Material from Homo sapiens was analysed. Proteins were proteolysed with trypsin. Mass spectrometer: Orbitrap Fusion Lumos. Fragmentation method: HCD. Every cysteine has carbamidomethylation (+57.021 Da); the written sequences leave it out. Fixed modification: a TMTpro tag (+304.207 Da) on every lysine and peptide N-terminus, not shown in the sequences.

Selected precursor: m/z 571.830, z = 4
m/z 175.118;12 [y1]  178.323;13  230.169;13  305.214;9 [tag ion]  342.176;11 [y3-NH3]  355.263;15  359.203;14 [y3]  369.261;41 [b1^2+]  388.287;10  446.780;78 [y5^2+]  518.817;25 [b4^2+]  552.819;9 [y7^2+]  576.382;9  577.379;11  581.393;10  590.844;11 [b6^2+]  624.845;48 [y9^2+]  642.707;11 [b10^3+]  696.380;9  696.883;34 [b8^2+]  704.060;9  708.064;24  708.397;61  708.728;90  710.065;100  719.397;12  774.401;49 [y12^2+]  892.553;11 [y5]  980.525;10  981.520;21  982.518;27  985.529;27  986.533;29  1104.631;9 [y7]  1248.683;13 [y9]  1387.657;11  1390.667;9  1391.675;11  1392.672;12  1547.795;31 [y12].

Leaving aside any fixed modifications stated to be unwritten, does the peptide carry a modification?
No.

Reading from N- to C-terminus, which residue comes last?
It is arginine (R).

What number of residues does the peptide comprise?
13 residues long.

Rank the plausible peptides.
  KPSDGSPDTKPSR (prob. 99%)

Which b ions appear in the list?
b1, b4, b6, b8 and b10.

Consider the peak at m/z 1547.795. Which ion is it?
That's y12 at m/z 1547.795, in other words the last 12 residues (PSDGSPDTKPSR), charge 1+.

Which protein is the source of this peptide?
Proline-rich protein PRCC (PRCC, Q92733), residues 207 to 219.

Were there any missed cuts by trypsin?
No, none.